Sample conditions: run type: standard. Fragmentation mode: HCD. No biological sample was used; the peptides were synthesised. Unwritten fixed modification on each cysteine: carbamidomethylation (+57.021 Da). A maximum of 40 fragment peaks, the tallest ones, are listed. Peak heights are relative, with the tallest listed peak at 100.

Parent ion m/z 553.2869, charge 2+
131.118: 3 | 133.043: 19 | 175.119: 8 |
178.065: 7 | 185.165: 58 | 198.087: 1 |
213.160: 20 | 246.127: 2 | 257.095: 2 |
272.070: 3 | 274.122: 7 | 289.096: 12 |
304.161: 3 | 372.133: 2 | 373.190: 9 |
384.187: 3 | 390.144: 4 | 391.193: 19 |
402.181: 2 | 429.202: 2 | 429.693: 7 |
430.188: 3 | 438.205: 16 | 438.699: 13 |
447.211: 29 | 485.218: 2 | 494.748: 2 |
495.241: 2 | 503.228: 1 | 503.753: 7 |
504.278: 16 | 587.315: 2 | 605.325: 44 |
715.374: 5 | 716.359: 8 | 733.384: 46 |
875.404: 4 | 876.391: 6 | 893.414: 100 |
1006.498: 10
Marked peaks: y1 (175.119), y2 (304.161), y3 (391.193), y4 (504.278), y5 (605.325), y6 (733.384), y7 (893.414), y7^2 (447.211), y8 (1006.498), y8^2 (503.753), b2 (213.160), b3 (373.190), b6 (715.374), y5-H2O (587.315), y6-NH3 (716.359), y7-H2O (875.404), y7-NH3 (876.391), y7-H2O^2 (438.205), y7-NH3^2 (438.699), y8-H2O^2 (494.748), y8-NH3^2 (495.241), a2 (185.165), internal-LC-CO (246.127), internal-LC (274.122), internal-CQ (289.096), internal-CQT-H2O (372.133), internal-CQT (390.144), internal-LCQ (402.181), internal-LCQT (503.228), immonium C(cam) (133.043)
Hits:
1. VLCQTLSER | 99%
Elemental formula: C45H80N14O16S; Explained intensity: 94%; Order taken from the database: none